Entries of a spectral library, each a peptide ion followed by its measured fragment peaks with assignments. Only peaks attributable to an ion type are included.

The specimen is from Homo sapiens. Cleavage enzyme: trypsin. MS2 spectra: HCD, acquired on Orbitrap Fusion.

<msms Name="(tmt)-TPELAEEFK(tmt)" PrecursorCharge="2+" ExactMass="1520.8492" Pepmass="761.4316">
<mass>199.1071 201.0866 227.1023 230.1697 259.0931 303.2222 331.2171 340.1877 376.2745 411.2234 523.3438 529.3156 540.2659 557.3111 642.4034 652.3868 669.3045 670.3992 713.4377 741.4339 752.4291 763.4161 781.4272 842.4824 852.4644 870.4760 965.5500 971.5187 999.5167 1094.5952 1191.6449</mass>
<i>0.05 0.02 0.17 1.00 0.02 0.42 0.63 0.09 0.24 0.03 0.23 0.04 0.04 0.17 0.03 0.14 0.03 0.09 0.02 0.05 0.03 0.03 0.17 0.03 0.19 0.10 0.16 0.03 0.10 0.05 0.48</i>
<ann>"internal-PE-CO" "internal-AE" "internal-PE" "tag ion" "internal-EE" "a1" "b1" "internal-PEL" "y1" "internal-PELA" "y2" "a3" "internal-PELAE" "b3" "a4" "y3" "internal-PELAEE" "b4" "a5" "b5" "prec-H2O++" "y4-H2O" "y4" "a6" "y5" "b6" "y6" "a7" "b7" "y7" "y8"</ann>
</msms>
Certainty: 99%

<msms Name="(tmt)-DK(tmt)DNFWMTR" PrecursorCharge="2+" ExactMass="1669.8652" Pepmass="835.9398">
<mass>158.0917 159.0911 175.1184 230.1694 259.1401 276.1658 345.1960 390.1792 407.2078 466.2634 539.7993 593.2840 632.8412 663.8409 698.3605 740.3519 748.8749 817.4812 826.9346 827.4236 854.3946 931.5208 969.4185 1050.5984 1078.5839 1264.6671 1326.6675 1478.7306</mass>
<i>0.13 0.23 0.74 0.83 0.14 0.12 0.21 0.12 0.11 0.21 0.48 0.16 0.39 0.53 0.16 0.13 0.17 0.50 0.15 0.29 1.00 0.11 0.11 0.14 0.16 0.12 0.26 0.10</i>
<ann>"y1-NH3" "Imm-W" "y1" "tag ion" "y2-NH3" "y2" "b1" "y3-NH3" "y3" "b4++" "b5++" "y4" "b6++" "y8++" "b7++" "y5" "b8++" "b3" "prec-H2O++" "prec-NH3++" "y6" "b4" "y7" "a5" "b5" "b6" "y8" "b8-H2O"</ann>
</msms>
Certainty: 99%

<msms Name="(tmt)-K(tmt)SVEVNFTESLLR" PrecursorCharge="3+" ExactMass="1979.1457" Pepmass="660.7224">
<mass>120.0806 158.0923 175.1187 230.1699 271.1773 288.2008 294.2185 337.7322 387.2675 451.7888 488.3185 501.3242 558.3430 617.3566 631.8774 655.0486 673.4001 682.4017 718.4100 746.9288 781.4354 790.4455 865.4764 902.5713 979.5246 1078.5824 1207.6212 1393.7120</mass>
<i>0.41 0.14 0.88 1.00 0.13 0.09 0.11 0.21 0.11 0.80 0.18 0.17 0.68 0.16 0.21 0.14 0.14 0.11 0.18 0.20 0.09 0.19 0.19 0.10 0.25 0.17 0.16 0.15</i>
<ann>"Imm-F" "y1-NH3" "y1" "tag ion" "y2-NH3" "y2" "b1++" "b2++" "b3++" "b4++" "y4" "b5++" "b6++" "y5" "b7++" "prec-NH3+++" "b8-H2O++" "b8++" "y6" "b9++" "b10-H2O++" "b10++" "y7" "b4" "y8" "y9" "y10" "y12"</ann>
</msms>
Certainty: 99%

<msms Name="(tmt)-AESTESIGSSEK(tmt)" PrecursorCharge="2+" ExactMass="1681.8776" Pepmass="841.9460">
<mass>230.1695 273.2129 301.2071 376.2747 402.2513 430.2482 489.2834 505.3175 517.2812 590.3312 592.3465 618.3293 679.3848 729.3597 736.4025 747.3704 806.4080 816.3941 832.9404 834.4031 849.4842 919.4853 929.4734 936.5178 947.4824 1004.5025 1065.5614 1091.5314 1166.5964 1178.5823 1253.6412 1307.6194 1364.6697 1382.6722</mass>
<i>1.00 0.18 0.23 0.37 0.14 0.32 0.06 0.10 0.15 0.04 0.16 0.12 0.15 0.03 0.44 0.32 0.08 0.10 0.11 0.46 0.09 0.09 0.08 0.25 0.16 0.09 0.09 0.10 0.07 0.05 0.17 0.10 0.04 0.11</i>
<ann>"tag ion" "a1" "b1" "y1" "a2" "b2" "a3" "y2" "b3" "a4" "y3" "b4" "y4" "b5-H2O" "y5" "b5" "a6" "b6-H2O" "prec-H2O++" "b6" "y6" "y7-NH3" "b7-H2O" "y7" "b7" "b8" "y8" "b9" "y9" "b10" "y10" "b11" "y11-H2O" "y11"</ann>
</msms>
Certainty: 99%

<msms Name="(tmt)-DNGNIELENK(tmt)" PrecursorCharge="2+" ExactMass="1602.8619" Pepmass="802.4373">
<mass>230.1696 345.1961 376.2742 459.2411 490.3217 619.3607 630.2955 714.4368 732.4457 793.4368 793.9306 861.4969 872.4293 985.5223 1114.5769 1145.6348 1259.6780</mass>
<i>1.00 0.11 0.26 0.03 0.07 0.07 0.10 0.04 0.05 0.04 0.08 0.07 0.12 0.05 0.06 0.03 0.04</i>
<ann>"tag ion" "b1" "y1" "b2" "y2" "y3" "b4" "y4-H2O" "y4" "prec-H2O++" "prec-NH3++" "y5" "b6" "b7" "b8" "y8" "y9"</ann>
</msms>
Certainty: 99%